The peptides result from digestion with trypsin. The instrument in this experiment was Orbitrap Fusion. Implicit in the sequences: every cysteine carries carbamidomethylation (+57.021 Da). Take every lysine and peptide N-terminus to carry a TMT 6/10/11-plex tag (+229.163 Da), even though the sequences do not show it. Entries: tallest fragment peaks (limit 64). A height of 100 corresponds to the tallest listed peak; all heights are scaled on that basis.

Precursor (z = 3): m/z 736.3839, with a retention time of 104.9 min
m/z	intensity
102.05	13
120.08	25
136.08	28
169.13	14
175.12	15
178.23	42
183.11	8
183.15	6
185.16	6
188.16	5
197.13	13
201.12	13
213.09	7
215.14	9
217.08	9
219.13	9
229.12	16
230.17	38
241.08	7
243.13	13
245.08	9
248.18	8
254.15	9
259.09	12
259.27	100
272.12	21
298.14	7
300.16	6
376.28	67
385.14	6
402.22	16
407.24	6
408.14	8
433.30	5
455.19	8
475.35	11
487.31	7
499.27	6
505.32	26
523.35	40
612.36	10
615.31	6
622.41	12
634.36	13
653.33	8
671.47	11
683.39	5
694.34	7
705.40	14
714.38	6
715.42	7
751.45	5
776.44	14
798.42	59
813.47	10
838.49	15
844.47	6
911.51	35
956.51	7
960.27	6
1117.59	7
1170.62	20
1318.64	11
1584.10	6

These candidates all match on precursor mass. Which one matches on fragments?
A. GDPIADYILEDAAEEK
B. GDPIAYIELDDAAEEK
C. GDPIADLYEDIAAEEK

(C)

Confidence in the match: firm
Peak annotations: y1 at 376.28 | b6 at 798.42 | whole tag at 230.17 | b7 at 911.51 | immonium Y at 136.08 | y2 at 505.32 | internal-AAE at 272.12 | b2 at 402.22 | y4 at 705.40 | y5 at 776.44 | y3 at 634.36 | immonium E at 102.05 | b10 at 1318.64 | b4 at 612.36 | internal-YED at 408.14 | y2-H2O at 487.31 | b3 at 499.27 | internal-IAD at 300.16 | b5 at 683.39